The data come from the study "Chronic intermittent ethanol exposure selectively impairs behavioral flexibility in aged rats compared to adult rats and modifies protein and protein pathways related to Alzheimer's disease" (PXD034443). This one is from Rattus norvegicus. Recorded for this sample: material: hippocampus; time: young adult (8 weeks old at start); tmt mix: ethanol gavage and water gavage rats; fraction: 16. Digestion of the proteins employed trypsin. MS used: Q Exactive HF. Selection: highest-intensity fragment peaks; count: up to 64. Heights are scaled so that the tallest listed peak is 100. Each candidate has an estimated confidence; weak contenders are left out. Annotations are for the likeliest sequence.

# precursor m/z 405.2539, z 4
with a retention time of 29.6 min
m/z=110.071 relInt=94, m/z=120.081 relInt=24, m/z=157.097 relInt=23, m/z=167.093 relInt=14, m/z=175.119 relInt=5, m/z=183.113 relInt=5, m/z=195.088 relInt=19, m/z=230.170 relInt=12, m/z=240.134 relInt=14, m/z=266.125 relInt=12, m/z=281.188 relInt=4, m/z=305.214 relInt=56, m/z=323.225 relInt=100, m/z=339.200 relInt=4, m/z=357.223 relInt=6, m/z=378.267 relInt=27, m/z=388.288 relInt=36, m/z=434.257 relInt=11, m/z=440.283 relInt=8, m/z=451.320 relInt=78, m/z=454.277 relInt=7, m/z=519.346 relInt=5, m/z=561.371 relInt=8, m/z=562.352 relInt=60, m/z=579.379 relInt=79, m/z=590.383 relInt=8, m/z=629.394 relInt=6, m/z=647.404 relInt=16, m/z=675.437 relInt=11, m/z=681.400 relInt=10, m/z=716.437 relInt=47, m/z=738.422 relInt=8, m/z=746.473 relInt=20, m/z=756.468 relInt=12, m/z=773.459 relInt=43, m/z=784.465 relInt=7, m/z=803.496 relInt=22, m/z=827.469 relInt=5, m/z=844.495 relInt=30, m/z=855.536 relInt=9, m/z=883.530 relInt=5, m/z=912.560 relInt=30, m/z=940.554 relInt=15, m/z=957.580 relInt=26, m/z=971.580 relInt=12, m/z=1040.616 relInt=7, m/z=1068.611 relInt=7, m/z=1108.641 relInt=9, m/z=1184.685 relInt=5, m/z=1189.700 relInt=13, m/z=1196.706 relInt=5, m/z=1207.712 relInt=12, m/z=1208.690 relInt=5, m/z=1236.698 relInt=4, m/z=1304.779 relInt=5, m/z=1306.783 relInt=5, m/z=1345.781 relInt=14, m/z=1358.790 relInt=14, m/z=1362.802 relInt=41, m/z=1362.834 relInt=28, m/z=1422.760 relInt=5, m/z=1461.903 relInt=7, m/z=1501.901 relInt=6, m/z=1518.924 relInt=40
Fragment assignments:
y1 +K[+304.2071]	451.32
y2 +Q	579.38
y3 +H	716.44
y4 +G	773.46
y5 +A	844.50
y6 +L	957.58
y2-H2O	561.37
y2-NH3	562.35
y5-NH3	827.47
y6-NH3	940.55
y7-H2O	1040.62
y9-H2O	1196.71
int AGH	266.13
H immonium	110.07
intact tag	305.21
Top hit: [+304.2071]-VGVTLAGHQK[+304.2071] - 99%
Molecular formula: C60[13C]14H126N16[15N]4O19; Monoisotopic mass: 1616.9859 Da; Error: +0.4 ppm; Intensity explained: 44%; Backbone bonds with an ion: 6 of 9; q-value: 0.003; Neutral mass: 1616.986 Da; Residues the ladder does not order: V1-T4